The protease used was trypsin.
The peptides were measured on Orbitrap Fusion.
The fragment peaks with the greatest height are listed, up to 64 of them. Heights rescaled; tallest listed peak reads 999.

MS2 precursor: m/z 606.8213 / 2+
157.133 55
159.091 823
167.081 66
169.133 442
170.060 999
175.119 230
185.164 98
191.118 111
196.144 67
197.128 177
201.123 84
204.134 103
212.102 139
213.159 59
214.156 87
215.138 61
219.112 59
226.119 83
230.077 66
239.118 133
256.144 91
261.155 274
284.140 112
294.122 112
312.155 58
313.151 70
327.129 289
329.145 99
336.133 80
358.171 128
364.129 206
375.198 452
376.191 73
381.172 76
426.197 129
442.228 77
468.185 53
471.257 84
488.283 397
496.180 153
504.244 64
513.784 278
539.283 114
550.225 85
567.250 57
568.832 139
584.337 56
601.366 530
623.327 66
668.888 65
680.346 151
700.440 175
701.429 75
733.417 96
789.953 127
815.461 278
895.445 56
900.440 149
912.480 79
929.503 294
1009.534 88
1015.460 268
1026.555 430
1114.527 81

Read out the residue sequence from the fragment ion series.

With m/z 606.8213 and charge 2+, the precursor has a neutral mass of 1211.628 Da.

Here is the y series, read from the C-terminus and starting from water plus a proton (19.018):
y2 204.134: +185.116 = possibly G + K (order not shown)
y3 261.155: +57.021 = G
y4 375.198: +114.043 = N
y5 488.283: +113.085 = L/I
y6 601.366: +113.083 = L/I
y7 700.440: +99.074 = V
y8 815.461: +115.021 = D
y9 929.503: +114.042 = N
y10 1026.555: +97.052 = P
Subtract the last y ion from the whole peptide (MH+): 186.08 = W

Result: WPNDVLLNG<gap 185.116>, incomplete where a mass is shown. L = Leu or Ile.

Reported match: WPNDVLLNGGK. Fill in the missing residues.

GK weighs 185.116, for the gap of 185.116.
Its calculated mass is 1211.630 Da, and the precursor gives 1211.628.

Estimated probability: 0.99
Marked peaks: 159.091 W immonium, 601.366 y6, 375.198 y4, 1026.555 y10, 488.283 y5, 929.503 y9, 327.129 internal PND, 513.784 y10++, 815.461 y8, 261.155 y3, 700.440 y7, 496.180 b4-NH3, 212.102 internal PN, 426.197 internal PNDV, 358.171 y4-NH3, 539.283 internal PNDVL, 284.140 b2, 204.134 y2, 329.145 internal NDV, 185.164 internal VL-CO, 256.144 a2, 1009.534 y10-NH3, 471.257 y5-NH3, 912.480 y9-NH3, 442.228 internal NDVL, 230.077 internal ND, 213.159 internal VL, 584.337 y6-NH3